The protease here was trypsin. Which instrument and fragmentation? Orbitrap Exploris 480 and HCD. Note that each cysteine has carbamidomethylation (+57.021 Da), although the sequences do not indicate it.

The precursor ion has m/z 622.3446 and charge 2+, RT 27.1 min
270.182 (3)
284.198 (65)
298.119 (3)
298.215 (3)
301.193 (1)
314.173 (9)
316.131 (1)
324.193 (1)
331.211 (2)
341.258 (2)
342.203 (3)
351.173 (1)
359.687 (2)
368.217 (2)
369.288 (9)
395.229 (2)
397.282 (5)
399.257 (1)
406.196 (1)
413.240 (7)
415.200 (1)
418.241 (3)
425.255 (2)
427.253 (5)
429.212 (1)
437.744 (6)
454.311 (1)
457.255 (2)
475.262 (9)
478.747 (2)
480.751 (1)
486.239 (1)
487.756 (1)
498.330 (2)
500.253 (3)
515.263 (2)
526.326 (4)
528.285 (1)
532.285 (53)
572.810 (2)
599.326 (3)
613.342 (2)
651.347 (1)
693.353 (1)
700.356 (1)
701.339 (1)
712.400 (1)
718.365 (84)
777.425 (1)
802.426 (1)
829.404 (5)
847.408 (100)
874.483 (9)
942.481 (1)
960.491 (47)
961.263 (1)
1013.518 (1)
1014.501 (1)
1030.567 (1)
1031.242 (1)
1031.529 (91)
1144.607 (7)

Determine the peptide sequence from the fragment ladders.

Precursor m/z 622.3446, charge 2+, neutral mass 1242.675 Da.

y series from the C-terminal end, starting value H2O + H+ (19.018):
y ion 331.211: +312.193 = a mass that would fit R + R
y ion 418.241: +87.030 = S
y ion 475.262: +57.021 = G
y ion 532.285: +57.023 = G
y ion 718.365: +186.080 = W
y ion 847.408: +129.043 = E
y ion 960.491: +113.083 = L/I
y ion 1031.529: +71.038 = A
y ion 1144.607: +113.078 = L/I
Delta (MH+ - last y): 99.07 = V

b ladder (N-terminus first), start = proton (1.007):
b ion 284.198: +283.191 = unidentified residues
b ion 397.282: +113.084 = L/I
b ion 526.326: +129.044 = E
b ion 712.400: +186.074 = W

So far the sequence reads VLALEWGGS<312.193>, with masses in place of the unread parts. Read L as L or I.

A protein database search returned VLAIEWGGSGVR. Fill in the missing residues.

Gap 312.193 -> GVR (312.191)
The peptide's calculated mass is 1242.672 Da.

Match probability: 0.99
Peaks accounted for:
- y3, 331.211
- y4, 418.241
- y5, 475.262
- y6, 532.285
- y7, 718.365
- y7²⁺, 359.687
- y8, 847.408
- y9, 960.491
- y9²⁺, 480.751
- y10, 1031.529
- y11, 1144.607
- y11²⁺, 572.810
- b3, 284.198
- b4, 397.282
- b5, 526.326
- b6, 712.400
- y5-H2O, 457.255
- y6-NH3, 515.263
- y7-H2O, 700.356
- y7-NH3, 701.339
- y7-NH3²⁺, 351.173
- y8-H2O, 829.404
- y8-H2O²⁺, 415.200
- y9-H2O, 942.481
- y10-H2O, 1013.518
- y10-NH3, 1014.501
- a4, 369.288
- a5, 498.330
- precursor-H2O²⁺, 613.342
- internal EW-H2O, 298.119
- internal LAI, 298.215
- internal AIE, 314.173
- internal EW, 316.131
- internal LAIE, 427.253
- internal IEW, 429.212
- internal IEWG, 486.239
- internal AIEW, 500.253